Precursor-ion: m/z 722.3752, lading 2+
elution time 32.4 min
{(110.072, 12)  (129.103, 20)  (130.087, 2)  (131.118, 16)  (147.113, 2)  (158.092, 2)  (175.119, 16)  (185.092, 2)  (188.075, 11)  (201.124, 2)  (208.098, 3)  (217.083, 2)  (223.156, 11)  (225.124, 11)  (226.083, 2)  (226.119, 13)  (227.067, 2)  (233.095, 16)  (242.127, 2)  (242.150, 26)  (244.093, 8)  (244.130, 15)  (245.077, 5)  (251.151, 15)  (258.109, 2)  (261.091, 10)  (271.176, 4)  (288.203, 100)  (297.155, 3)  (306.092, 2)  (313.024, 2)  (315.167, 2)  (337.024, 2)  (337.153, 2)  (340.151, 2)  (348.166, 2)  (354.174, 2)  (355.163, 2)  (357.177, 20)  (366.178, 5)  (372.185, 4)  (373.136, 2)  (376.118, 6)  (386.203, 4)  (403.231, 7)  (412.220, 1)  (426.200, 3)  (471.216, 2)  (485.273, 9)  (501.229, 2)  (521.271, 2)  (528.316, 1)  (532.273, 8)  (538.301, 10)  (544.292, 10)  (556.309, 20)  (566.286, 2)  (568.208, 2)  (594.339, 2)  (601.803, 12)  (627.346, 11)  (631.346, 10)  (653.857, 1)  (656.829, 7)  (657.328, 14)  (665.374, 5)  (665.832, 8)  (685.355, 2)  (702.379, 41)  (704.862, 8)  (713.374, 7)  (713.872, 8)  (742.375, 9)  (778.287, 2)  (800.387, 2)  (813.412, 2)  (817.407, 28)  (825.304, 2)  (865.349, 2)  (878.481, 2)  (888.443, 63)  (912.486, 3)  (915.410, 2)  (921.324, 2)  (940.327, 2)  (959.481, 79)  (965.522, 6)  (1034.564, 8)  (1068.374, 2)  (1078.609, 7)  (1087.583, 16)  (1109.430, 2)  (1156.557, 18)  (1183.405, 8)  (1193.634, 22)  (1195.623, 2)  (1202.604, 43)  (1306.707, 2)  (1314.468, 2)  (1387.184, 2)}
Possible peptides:
  QSIRAADAVEDLR (prob. 0.90)
Modifications: none; Molecular formula: C59H102N20O22; Mass error: -8.2 ppm; Intensity explained: 46%; Source protein: Protein kinase C and casein kinase substrate in neurons protein 2 (PACSIN2, Q9UNF0); Species: Homo sapiens; Observed mass: 1442.736 Da; Residues whose order the peaks leave open: Q1-R4
Labelled peaks: y1 (175.119); y2 (288.203); y3 (403.231); y4 (532.273); y5 (631.346); y6 (702.379); y7 (817.407); y8 (888.443); y9 (959.481); b9 (912.486); b10^2 (521.271); b11 (1156.557); y1-17 (158.092); y2-17 (271.176); y3-17 (386.203); y6-17 (685.355); y7-17 (800.387); prec-18^2 (713.374); prec-17^2 (713.872); int SI (201.124); int ED-28 (217.083); int ED-18 (227.067); int ED (245.077); int AAD (258.109); int ADAV (357.177)

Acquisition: Taxonomy: Homo sapiens. Fragmentation by HCD.